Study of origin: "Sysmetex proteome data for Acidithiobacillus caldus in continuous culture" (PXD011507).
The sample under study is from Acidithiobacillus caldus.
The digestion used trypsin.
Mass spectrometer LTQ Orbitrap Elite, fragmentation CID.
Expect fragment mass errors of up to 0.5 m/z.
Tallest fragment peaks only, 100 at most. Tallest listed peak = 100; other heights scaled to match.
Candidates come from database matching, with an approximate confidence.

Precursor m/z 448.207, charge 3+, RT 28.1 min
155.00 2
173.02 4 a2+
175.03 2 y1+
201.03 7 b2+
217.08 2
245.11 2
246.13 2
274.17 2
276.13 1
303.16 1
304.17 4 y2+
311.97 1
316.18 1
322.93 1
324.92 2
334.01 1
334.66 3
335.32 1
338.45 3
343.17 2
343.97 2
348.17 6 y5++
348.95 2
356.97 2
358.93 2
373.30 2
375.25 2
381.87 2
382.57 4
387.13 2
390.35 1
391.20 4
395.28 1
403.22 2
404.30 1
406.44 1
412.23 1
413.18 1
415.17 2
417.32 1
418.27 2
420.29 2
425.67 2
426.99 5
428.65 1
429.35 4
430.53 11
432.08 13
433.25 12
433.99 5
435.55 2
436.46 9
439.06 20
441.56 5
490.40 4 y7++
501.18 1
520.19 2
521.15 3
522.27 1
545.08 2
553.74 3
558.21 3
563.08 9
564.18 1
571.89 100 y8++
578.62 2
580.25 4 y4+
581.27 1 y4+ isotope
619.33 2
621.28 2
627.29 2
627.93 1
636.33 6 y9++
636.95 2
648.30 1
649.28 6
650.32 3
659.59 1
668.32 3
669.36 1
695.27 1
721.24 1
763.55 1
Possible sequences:
  AEYRQDFEER - 0.99
Formula: C57H83N17O21; Calculated mass: 1341.5949 Da; Intensity explained: 39%; Bond coverage: 7 of 9; Order taken from the database: R4-Q5, F7-E8